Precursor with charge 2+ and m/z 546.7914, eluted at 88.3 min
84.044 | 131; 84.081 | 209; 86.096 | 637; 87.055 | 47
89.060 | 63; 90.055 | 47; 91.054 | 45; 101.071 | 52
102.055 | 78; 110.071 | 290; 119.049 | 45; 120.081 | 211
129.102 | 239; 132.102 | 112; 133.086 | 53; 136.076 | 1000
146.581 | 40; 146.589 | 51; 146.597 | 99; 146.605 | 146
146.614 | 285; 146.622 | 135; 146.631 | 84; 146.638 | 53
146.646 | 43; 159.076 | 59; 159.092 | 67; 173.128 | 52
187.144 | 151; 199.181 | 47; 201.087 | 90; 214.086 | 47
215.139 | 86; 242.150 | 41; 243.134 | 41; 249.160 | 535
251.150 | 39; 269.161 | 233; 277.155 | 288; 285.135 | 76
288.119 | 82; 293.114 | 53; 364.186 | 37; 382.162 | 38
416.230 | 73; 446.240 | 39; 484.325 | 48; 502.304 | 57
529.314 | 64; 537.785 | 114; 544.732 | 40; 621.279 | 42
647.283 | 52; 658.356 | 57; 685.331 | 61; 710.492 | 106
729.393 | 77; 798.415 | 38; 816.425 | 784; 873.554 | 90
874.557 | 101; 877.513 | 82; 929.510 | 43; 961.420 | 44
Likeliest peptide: YLSAELFHL
ID confidence: confident
Modified residues: none
Share of listed intensity explained: 63%
Cleavages seen: 8 of 8
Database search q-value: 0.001
Organism: Homo sapiens
Observed mass: 1091.568 Da
Order not fixed by the main ion series: none
Marked peaks: 136.08 (immonium Y), 816.43 (y7), 86.10 (immonium L/I), 249.16 (a2), 110.07 (immonium H), 277.16 (b2), 269.16 (y2), 120.08 (immonium F), 84.04 (immonium E-H2O), 537.79 (precursor-H2O++), 132.10 (y1), 201.09 (AE internal), 288.12 (SAE internal), 102.06 (immonium E), 729.39 (y6), 285.14 (FH internal), 416.23 (y3), 529.31 (y4), 159.08 (SA internal), 658.36 (y5), 929.51 (y8), 243.13 (EL internal), 251.15 (y2-H2O), 798.42 (y7-H2O), 364.19 (b3)
Probable co-eluting peptide: TLLRLLYEA (2+), giving 90.06 (y1), 215.14 (b2), 382.16 (y3), 484.33 (b4), 710.49 (b6), 873.55 (b7), 877.51 (y7)

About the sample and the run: Source species: Homo sapiens. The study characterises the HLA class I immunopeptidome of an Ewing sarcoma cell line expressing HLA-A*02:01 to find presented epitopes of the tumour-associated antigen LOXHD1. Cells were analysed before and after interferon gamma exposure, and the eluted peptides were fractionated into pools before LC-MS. Sample conditions: run type: fraction series; strain: SK-N-MC expressing HLA-A*02:01; material: cells; health: Ewing sarcoma; treatment: interferon gamma; dose: 100 IU/mL; time: 24 h; extract: HLA class I peptides (bb7.2 immunoprecipitation); fraction: 7. Take into account that no protease digestion was applied to these peptides. Mass spectrometer Orbitrap Fusion, fragmentation HCD.